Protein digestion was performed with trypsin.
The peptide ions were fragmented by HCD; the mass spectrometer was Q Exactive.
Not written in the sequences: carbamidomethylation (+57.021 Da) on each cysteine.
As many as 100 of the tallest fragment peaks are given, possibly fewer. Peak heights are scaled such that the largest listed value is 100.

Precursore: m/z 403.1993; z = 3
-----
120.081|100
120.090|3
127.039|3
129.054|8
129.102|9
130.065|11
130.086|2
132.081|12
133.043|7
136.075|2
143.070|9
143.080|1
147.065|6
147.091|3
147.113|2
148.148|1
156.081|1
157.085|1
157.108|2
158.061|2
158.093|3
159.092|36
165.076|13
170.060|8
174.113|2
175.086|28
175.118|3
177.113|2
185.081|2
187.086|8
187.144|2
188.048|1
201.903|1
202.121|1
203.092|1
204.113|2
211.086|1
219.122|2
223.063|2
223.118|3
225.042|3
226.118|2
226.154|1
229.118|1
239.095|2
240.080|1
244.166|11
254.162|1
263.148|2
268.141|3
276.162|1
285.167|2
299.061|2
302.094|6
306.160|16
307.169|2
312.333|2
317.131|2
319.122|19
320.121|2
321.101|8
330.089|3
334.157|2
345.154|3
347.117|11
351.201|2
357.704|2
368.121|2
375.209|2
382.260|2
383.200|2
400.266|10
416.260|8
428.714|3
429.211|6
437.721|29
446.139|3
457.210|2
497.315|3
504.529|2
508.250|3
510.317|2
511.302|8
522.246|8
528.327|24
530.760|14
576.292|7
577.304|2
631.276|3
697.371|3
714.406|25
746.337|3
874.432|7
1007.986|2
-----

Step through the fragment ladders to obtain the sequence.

The precursor at m/z 403.1993 with charge 3+ has a neutral mass of 1206.576 Da.

The y-ion series, read from the C-terminus, with a start of 19.018 (water plus a proton):
y1 147.113: +128.095 = K
y2 244.166: +97.053 = P
y3 400.266: +156.100 = R
y4 528.327: +128.061 = Q
y5 714.406: +186.079 = W
y6 874.432: +160.026 = C(+57.02)
Remaining mass between the last y ion and MH+: 333.15 = a gap consistent with F + W

That gives {333.15}CWQRPK; these steps do not settle the rest.

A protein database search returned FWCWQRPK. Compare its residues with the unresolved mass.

- FW: calculated 333.148, observed 333.15
The peptide's calculated mass is 1206.576 Da.

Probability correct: 99%
Peak annotations:
- 120.081: immonium F
- 129.102: y1-H2O
- 130.086: y1-NH3
- 133.043: immonium C(cam)
- 147.113: y1
- 159.092: immonium W
- 226.154: y2-H2O
- 244.166: y2
- 254.162: int. RP
- 285.167: int. QR
- 306.160: a2
- 319.122: int. WC-CO
- 334.157: b2
- 347.117: int. WC
- 357.704: y5++
- 400.266: y3
- 429.211: y6-NH3++
- 437.721: y6++
- 510.317: y4-H2O
- 511.302: y4-NH3
- 528.327: y4
- 530.760: y7++
- 631.276: int. CWQR
- 697.371: y5-NH3
- 714.406: y5
- 874.432: y6